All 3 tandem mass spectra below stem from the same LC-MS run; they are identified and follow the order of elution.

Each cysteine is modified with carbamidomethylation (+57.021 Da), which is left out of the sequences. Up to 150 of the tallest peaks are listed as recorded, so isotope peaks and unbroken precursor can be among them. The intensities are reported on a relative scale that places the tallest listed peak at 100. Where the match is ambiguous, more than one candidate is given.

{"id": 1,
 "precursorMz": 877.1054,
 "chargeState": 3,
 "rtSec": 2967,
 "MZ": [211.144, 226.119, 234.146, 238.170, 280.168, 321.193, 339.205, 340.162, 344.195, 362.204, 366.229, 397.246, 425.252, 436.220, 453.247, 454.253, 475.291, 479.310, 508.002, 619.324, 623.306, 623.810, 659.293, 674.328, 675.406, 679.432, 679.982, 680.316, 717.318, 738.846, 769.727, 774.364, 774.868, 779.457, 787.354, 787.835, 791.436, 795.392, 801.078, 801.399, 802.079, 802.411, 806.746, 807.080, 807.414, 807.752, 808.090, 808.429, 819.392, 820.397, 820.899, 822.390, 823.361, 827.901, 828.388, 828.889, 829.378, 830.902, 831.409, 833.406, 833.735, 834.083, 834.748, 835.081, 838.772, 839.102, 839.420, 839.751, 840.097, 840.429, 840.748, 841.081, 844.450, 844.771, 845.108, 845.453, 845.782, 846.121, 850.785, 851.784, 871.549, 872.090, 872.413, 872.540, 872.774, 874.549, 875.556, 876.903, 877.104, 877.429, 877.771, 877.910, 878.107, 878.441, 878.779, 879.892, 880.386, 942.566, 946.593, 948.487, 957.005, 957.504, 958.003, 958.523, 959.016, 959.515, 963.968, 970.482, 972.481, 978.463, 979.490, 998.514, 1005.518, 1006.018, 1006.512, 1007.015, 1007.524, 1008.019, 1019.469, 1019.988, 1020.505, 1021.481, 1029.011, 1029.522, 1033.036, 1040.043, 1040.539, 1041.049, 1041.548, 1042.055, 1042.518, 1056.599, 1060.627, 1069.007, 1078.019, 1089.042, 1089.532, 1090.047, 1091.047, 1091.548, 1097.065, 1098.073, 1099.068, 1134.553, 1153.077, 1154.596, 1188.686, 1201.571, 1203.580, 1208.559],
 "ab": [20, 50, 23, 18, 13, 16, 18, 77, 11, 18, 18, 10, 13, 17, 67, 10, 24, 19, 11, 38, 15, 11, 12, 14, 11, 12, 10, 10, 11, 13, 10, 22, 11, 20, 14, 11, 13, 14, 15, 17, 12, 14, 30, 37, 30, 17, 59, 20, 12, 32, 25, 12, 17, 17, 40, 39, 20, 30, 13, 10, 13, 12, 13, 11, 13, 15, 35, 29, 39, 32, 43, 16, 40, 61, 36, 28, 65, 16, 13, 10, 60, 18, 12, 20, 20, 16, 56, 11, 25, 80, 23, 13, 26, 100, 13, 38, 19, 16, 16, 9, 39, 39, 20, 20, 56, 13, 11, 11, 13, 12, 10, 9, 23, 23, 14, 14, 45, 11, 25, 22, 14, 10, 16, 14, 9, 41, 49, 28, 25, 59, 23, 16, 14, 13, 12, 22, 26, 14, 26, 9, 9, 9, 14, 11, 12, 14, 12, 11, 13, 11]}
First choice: IPQNPS(+79.97)PHTHQQQNAPVTVIQSK
How sure: almost certain
Close rivals: none
Protein's organism: Homo sapiens
Interpreted peaks:
  340.162 internal PQN
  453.247 b_4
  1040.539 y_19-H3PO4++ 13C
  1040.043 y_19-H3PO4++
  844.450 parent-H3PO4+++
  957.005 y_17++
  957.504 y_17++ 13C
  879.892 b_15++
  619.324 b_6-H3PO4
  830.902 b_15-H3PO4++
  1041.049 y_19-H3PO4++ 13C2
  877.104 parent+++
  1041.548 y_19-H3PO4++ 13C3
  1019.469 b_18-H2O++
  475.291 y_4
  234.146 y_2
  1089.042 y_19++
  958.003 y_17++ 13C2
  211.144 b_2
  880.386 b_15++ 13C
  362.204 y_3
  339.205 b_3
  436.220 b_4-NH3
  1056.599 y_10
  321.193 b_3-H2O
  942.566 y_9
  674.328 b_12-H3PO4++
  787.354 b_13++
  795.392 b_14-H3PO4++
  425.252 a_4
  1069.007 b_19-H2O++
  831.409 b_15-H3PO4++ 13C
  1078.019 b_19++
  659.293 b_11++
  1201.571 y_21-NH3++
  344.195 y_3-H2O
  1134.553 b_20++
  675.406 y_6
  397.246 internal PVTV
  979.490 b_18-H3PO4++
  454.253 b_4 13C
  948.487 y_17-NH3++
  1097.065 y_20-H3PO4++

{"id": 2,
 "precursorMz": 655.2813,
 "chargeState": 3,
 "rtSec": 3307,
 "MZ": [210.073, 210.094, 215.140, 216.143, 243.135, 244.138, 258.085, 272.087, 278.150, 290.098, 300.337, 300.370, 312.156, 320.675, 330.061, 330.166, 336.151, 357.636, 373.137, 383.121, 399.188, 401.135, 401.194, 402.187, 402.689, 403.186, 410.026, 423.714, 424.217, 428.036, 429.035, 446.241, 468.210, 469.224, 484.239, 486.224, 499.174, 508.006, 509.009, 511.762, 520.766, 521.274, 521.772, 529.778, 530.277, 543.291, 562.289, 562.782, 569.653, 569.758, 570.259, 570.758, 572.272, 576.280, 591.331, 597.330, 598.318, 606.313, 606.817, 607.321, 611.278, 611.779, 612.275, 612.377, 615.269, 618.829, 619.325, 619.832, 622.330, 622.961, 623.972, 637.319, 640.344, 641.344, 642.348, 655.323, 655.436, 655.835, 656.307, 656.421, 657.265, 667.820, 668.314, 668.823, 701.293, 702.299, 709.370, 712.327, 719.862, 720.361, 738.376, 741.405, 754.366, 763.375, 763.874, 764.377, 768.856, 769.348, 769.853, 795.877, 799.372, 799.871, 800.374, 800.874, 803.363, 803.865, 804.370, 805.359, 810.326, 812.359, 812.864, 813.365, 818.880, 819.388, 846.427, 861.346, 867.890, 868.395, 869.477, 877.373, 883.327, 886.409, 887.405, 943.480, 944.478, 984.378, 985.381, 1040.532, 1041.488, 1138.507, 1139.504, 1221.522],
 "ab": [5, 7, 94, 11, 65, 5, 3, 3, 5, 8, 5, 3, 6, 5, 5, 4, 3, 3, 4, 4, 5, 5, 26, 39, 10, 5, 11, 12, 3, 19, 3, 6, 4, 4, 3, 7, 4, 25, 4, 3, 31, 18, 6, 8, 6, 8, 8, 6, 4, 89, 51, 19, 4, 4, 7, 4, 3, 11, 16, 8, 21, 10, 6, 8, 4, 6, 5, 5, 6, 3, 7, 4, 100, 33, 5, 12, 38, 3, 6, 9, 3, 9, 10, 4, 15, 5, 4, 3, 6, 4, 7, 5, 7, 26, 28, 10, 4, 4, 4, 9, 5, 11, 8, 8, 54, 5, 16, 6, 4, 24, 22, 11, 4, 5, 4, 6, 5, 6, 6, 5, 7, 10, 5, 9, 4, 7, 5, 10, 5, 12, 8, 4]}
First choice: LESSDLT(+79.97)PPHS(+79.97)PPPSSR
How sure: almost certain
Close rivals: none
Protein's organism: Homo sapiens
Interpreted peaks:
  640.344 y_6
  215.140 a_2
  569.758 y_10++
  243.135 b_2
  570.259 y_10++ 13C
  641.344 y_6 13C
  520.766 y_10-H3PO4++
  812.359 y_15-H3PO4++
  812.864 y_15-H3PO4++ 13C
  611.278 y_11-H3PO4++
  570.758 y_10++ 13C2
  1138.507 y_10
  423.714 y_8-H3PO4++
  813.365 y_15-H3PO4++ 13C2
  216.143 a_2 13C
  1040.532 y_10-H3PO4
  611.779 y_11-H3PO4++ 13C
  667.820 y_12-H3PO4++
  943.480 y_9-H3PO4
  543.291 y_5
  290.098 internal SSD
  1139.504 y_10 13C
  861.346 y_15++
  622.330 y_6-H2O
  612.275 y_11-H3PO4++ 13C2
  446.241 y_4
  312.156 b_3-H2O
  399.188 b_4-H2O
  642.348 y_6 13C2
  244.138 b_2 13C
  320.675 y_6++
  403.186 internal SSDL
  499.174 internal PPHS(+79.97)
  846.427 y_8-H3PO4
  944.478 y_9-H3PO4 13C
  709.370 y_7-H3PO4
  330.166 b_3
  424.217 y_8-H3PO4++ 13C
  272.087 internal SSD-H2O

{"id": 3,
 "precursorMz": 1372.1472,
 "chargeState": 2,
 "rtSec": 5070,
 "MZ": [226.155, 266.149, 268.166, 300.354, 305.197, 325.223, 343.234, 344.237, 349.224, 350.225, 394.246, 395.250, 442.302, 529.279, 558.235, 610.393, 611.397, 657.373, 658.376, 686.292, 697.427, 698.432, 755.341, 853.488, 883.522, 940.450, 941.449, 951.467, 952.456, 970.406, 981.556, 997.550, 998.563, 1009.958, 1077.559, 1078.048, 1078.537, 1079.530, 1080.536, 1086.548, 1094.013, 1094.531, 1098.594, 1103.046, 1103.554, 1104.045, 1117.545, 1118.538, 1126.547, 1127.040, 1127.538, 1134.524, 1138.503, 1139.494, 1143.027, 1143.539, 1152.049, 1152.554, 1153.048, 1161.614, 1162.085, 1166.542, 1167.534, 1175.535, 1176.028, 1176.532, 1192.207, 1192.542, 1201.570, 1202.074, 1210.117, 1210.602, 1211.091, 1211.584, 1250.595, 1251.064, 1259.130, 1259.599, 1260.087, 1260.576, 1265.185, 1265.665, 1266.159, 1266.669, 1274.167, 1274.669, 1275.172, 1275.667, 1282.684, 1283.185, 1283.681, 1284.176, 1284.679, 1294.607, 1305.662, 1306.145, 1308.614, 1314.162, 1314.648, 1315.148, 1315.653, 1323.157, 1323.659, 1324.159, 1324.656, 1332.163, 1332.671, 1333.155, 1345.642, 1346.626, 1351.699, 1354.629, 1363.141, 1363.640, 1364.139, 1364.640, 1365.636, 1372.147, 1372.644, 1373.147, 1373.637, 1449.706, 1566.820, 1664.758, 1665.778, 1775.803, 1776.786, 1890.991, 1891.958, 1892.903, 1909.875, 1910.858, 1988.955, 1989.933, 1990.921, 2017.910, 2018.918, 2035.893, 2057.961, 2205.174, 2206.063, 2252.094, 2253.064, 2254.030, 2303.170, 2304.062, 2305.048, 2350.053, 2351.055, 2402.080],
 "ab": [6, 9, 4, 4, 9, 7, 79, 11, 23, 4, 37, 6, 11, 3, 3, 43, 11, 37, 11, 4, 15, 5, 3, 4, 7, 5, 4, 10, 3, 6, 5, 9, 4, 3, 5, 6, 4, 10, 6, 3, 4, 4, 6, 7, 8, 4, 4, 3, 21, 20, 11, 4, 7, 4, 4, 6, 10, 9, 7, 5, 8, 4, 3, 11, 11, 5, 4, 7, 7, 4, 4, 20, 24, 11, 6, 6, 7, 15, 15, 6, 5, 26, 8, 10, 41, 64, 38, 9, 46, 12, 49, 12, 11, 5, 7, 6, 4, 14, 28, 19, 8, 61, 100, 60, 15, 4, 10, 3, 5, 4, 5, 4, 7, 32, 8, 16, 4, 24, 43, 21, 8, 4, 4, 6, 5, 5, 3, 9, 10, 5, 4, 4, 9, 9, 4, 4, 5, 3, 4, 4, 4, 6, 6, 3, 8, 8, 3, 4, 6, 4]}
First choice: KPPAPPS(+79.97)PVQSQS(+79.97)PSTNWSPAVPVK
How sure: almost certain
Close rivals: none
Protein's organism: Homo sapiens
Interpreted peaks:
  1323.659 parent-H3PO4++ 13C
  343.234 y_3
  1323.157 parent-H3PO4++
  1324.159 parent-H3PO4++ 13C2
  1283.681 y_12 13C
  1282.684 y_12
  610.393 y_6
  1372.644 parent++ 13C
  657.373 b_7-H3PO4
  394.246 b_4
  1363.640 parent-NH3++
  1265.665 y_12-NH3
  1372.147 parent++
  1373.147 parent++ 13C2
  1126.547 y_21-H3PO4++
  1210.602 y_23-H3PO4++
  1127.040 y_21-H3PO4++ 13C
  1364.640 parent-NH3++ 13C2
  1324.656 parent-H3PO4++ 13C3
  697.427 y_7
  1176.028 y_21++ 13C
  344.237 y_3 13C
  1284.679 y_12 13C2
  611.397 y_6 13C
  658.376 b_7-H3PO4 13C
  442.302 y_4
  1175.535 y_21++
  1127.538 y_21-H3PO4++ 13C2
  1079.530 b_10
  1266.669 y_12-NH3 13C
  951.467 b_9
  1152.049 b_22-H3PO4++
  1890.991 y_18-H3PO4
  305.197 b_3-H2O
  1152.554 b_22-H3PO4++ 13C
  1988.955 y_18
  266.149 internal PPA
  997.550 y_9
  1373.637 parent++ 13C3
  1364.139 parent-NH3++ 13C
  1259.130 y_24-H3PO4++
  325.223 y_3-H2O
  1153.048 b_22-H3PO4++ 13C2
  1363.141 parent-H2O++
  2252.094 y_21-H3PO4
  395.250 b_4 13C
  1664.758 y_15
  2351.055 y_21 13C
  1098.594 y_10
  226.155 b_2
  1251.064 y_23-NH3++
  1080.536 b_10 13C
  981.556 b_10-H3PO4
  1351.699 y_13-H3PO4
  1775.803 y_16-NH3
  1176.532 y_21++ 13C2
  1294.607 b_12
  698.432 y_7 13C
  268.166 internal PAV
  686.292 internal PPS(+79.97)PVQ
  2057.961 y_19-H3PO4
  853.488 b_9-H3PO4
  2350.053 y_21
  558.235 internal PPS(+79.97)PV
  755.341 b_7

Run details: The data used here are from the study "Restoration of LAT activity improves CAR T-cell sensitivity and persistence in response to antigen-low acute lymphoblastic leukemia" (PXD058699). This sample is of Homo sapiens origin. Conditions of this sample: strain: Jurkat (CD22BBz CAR clone) co-incubated with NALM6; material: cells; time: 15 min co-incubation; extract: phosphopeptides (TiO2 and Fe-NTA enrichment); fraction: high pH fraction 11. Protein digestion was performed with trypsin. Acquisition: HCD on Q Exactive HF-X.